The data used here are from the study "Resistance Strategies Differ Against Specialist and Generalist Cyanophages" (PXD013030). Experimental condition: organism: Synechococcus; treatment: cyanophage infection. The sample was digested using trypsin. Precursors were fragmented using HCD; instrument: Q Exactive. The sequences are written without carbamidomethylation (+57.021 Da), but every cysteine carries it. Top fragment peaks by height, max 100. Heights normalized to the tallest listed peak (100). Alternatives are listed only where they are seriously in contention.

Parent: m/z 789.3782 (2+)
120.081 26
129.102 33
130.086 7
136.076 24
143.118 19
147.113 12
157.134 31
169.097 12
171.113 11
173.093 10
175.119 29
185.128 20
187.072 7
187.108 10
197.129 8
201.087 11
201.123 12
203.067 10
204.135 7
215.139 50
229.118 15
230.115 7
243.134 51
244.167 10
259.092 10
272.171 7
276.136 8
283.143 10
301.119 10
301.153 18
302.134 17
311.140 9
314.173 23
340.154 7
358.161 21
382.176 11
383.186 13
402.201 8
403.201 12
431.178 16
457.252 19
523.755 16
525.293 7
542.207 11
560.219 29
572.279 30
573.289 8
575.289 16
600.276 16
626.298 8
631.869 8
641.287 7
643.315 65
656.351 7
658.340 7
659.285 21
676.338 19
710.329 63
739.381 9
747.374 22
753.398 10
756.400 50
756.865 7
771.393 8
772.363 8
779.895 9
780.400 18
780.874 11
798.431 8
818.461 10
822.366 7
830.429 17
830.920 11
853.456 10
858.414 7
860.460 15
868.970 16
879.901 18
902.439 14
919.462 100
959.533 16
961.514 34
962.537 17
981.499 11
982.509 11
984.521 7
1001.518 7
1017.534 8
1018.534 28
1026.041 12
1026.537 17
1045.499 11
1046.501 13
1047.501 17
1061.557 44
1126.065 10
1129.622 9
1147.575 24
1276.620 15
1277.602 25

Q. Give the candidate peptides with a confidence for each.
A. SDVEEVYLADRPAN 99%

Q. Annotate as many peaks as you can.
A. {"301.15": "y3", "457.25": "y4", "572.28": "y5", "643.32": "y6", "756.40": "y7", "919.46": "y8", "1018.53": "y9", "1147.58": "y10", "1276.62": "y11", "203.07": "b2", "302.13": "b3", "431.18": "b4", "560.22": "b5", "659.29": "b6", "1277.60": "b11", "187.07": "y2-NH3", "626.30": "y6-NH3", "739.38": "y7-NH3", "902.44": "y8-NH3", "1001.52": "y9-NH3", "542.21": "b5-H2O", "358.16": "internal VEE", "136.08": "imm(Y)"}